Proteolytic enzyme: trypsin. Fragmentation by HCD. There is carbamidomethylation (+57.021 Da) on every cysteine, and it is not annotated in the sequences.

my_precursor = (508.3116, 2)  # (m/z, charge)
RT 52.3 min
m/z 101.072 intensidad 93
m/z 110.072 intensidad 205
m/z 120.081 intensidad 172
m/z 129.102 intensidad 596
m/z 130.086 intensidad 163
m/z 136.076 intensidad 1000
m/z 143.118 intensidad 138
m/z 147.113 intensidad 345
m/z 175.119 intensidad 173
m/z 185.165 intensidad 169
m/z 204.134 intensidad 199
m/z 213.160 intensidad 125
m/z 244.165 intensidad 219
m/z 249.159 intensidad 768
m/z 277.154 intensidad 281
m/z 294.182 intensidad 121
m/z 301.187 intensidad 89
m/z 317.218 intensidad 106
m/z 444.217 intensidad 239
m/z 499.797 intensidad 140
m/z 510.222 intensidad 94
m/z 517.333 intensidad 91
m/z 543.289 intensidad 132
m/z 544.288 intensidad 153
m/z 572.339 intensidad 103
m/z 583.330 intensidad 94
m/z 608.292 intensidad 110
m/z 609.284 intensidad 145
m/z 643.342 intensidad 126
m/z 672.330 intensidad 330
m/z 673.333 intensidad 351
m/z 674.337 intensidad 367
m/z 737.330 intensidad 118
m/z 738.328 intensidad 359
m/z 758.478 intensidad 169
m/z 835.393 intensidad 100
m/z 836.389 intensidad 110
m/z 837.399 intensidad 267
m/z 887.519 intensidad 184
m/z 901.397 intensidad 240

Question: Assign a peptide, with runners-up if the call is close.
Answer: KELQSLLGK 99%

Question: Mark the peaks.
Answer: y(1)-H2O at 129.102 | y(1) at 147.113 | y(2) at 204.134 | y(8) at 887.519 | y(7) at 758.478 | y(1)-NH3 at 130.086 | prec-NH3++ at 499.797 | y(3) at 317.218 | Imm-Q at 101.072 | y(5) at 517.333

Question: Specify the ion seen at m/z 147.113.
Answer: Peak m/z 147.113 -> y(1): the last residue (K), charge 1+.

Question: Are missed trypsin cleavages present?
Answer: The missed-cleavage count is 1, with no cut after K1.